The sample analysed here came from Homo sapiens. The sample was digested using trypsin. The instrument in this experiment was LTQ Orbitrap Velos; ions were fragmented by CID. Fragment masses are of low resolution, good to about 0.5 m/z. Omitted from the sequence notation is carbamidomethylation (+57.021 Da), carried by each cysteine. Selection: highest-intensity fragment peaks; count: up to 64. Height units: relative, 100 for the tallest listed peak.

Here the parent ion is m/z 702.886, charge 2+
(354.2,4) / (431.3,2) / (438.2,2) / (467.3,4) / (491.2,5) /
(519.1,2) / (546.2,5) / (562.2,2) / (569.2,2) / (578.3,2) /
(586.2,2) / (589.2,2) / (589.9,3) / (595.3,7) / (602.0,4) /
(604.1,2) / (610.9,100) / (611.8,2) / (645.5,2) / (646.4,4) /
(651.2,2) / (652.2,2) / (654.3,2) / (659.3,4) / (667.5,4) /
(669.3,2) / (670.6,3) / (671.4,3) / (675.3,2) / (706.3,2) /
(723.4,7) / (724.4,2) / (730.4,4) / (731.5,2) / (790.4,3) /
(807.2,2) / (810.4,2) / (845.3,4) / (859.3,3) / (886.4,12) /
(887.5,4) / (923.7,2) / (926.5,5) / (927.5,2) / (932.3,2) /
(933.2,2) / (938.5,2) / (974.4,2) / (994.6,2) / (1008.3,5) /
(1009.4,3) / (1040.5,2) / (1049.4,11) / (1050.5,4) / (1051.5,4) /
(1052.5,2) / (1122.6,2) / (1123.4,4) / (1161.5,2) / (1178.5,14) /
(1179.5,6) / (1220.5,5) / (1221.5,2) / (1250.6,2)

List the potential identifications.
LIEYYQQLAQK(+8.01)
Confidence in the match: confident

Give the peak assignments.
354.2	y3
467.3	y4
595.3	y5
723.4	y6
886.4	y7
1049.4	y8
1178.5	y9
589.9	y9 2+
646.4	y10 2+
810.4	b6
938.5	b7
1051.5	b8
1122.6	b9
1250.6	b10
578.3	y5-NH3
706.3	y6-NH3
491.2	a4
724.4	y6 isotope
887.5	y7 isotope
1050.5	y8 isotope
1052.5	b8 isotope
1179.5	y9 isotope